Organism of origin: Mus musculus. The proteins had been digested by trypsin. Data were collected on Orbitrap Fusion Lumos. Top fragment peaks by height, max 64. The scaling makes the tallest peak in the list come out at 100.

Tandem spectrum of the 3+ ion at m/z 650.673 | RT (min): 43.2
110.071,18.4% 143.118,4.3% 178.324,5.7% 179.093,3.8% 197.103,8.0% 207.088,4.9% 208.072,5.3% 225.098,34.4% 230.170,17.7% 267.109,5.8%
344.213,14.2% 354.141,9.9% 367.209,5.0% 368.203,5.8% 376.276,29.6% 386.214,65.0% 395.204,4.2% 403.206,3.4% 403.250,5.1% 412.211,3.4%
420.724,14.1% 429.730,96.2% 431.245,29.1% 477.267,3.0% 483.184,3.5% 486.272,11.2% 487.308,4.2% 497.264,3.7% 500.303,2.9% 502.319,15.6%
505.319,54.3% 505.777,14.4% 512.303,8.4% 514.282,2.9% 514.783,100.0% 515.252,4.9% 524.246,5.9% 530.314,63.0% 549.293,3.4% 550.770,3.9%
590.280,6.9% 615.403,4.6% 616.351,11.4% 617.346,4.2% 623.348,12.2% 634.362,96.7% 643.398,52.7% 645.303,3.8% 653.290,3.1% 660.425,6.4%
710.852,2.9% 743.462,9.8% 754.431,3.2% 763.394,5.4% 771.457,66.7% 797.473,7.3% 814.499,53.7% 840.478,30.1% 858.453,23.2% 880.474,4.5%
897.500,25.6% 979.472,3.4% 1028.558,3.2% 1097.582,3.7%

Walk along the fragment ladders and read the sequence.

A precursor at m/z 650.673 with charge 3+ means a neutral mass of 1948.997 Da.

From the C-terminus, the y series, with water plus one proton (19.018) as its origin:
y1 376.276: +357.258 = K(+229.16)
y2 505.319: +129.043 = E
y3 634.362: +129.043 = E
y5 858.453: +224.091 = a gap, perhaps H + S
y7 1028.558: +170.105 = a gap, perhaps A + V, or G + L/I
From the last y ion up to MH+: 921.45 = a gap (residues unknown)

With a proton (1.007) as the starting point, the b ladder from the N-terminus reads:
b1 344.213: +343.206 = N with the terminal +229.16
b2 431.245: +87.032 = S
b3 530.314: +99.069 = V
b4 643.398: +113.084 = L/I
b5 771.457: +128.059 = Q
b 979.472: +208.015 = a gap (residues unknown)

The complement of y 1028.558 lies 151.00 from b 771.457: C(+47.98)
The complement of y 1028.558 lies 57.02 from b 979.472: G
The complement of y 858.453 lies 113.09 from b 979.472: L/I

Result: (+229.16)-NSVLQC(+47.98)GL[224.091]EEK(+229.16), incomplete where a mass is shown. Each L may be isoleucine.

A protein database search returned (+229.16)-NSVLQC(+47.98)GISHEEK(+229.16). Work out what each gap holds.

224.091 = SH (calculated 224.091)
Total: 1948.993 Da calculated, 1948.997 Da from the precursor.

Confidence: 90%
Identified fragments: 514.78 y7^2, 634.36 y3, 429.73 y5^2, 771.46 b5, 386.21 y4^2, 530.31 b3, 505.32 y2, 643.40 b4, 225.10 internal SH, 376.28 y1, 431.25 b2, 858.45 y5, 110.07 imm H, 230.17 whole tag, 502.32 a3, 505.78 y7-18^2, 344.21 b1, 420.72 y5-18^2, 616.35 y3-18, 486.27 y6^2, 354.14 internal SHE, 743.46 a5, 512.30 b3-18, 197.10 internal SH-28, 590.28 y8^2, 267.11 internal HE, 403.25 a2, 207.09 internal SH-18, 615.40 a4, 395.20 internal GISH, 487.31 y2-18, 645.30 y9-18^2, 483.18 internal SHEE, 979.47 b7, 1028.56 y7, 754.43 b5-17, 477.27 y6-18^2, 710.85 y10^2